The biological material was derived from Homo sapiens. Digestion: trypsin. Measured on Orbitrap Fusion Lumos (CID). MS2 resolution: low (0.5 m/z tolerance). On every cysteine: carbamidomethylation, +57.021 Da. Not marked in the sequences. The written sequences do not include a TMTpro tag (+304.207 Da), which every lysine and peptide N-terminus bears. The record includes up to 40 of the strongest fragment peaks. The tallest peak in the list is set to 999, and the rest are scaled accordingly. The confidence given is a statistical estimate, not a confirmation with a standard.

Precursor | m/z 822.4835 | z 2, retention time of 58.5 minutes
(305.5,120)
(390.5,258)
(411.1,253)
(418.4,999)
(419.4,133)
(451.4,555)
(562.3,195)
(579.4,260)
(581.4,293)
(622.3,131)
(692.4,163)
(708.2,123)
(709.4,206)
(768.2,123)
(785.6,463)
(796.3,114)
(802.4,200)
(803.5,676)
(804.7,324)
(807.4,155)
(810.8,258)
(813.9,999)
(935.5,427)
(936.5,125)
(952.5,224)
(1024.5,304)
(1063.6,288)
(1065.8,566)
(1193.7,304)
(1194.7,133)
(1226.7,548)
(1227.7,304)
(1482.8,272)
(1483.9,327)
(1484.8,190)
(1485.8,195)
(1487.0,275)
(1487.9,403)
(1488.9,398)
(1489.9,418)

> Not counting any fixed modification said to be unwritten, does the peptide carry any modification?
No modifications to list.

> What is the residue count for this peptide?
Length: 8 residues.

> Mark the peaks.
451.4	y1
579.4	y2
411.1	y4²⁺
935.5	y5
1063.6	y6
1226.7	y7
418.4	b1
581.4	b2
709.4	b3
952.5	b5
1065.8	b6
1193.7	b7
562.3	y2-NH3
807.4	b4-NH3
390.5	a1
692.4	b3-NH3 or y3
813.9	precursor-H2O²⁺
419.4	b1 iso1
936.5	y5 iso1
1194.7	b7 iso1
1227.7	y7 iso1

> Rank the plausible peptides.
  LYQDQLQK - 99%

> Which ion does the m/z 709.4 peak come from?
The ion b3 gives the peak at m/z 709.4; it corresponds to the first 3 residues (LYQ), charge 1+.

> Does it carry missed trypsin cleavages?
No, none.

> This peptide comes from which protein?
Torsin-1B (TOR1B, O14657), residues 153 to 160.

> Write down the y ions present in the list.
y1, y2, y4, y5, y6 and y7.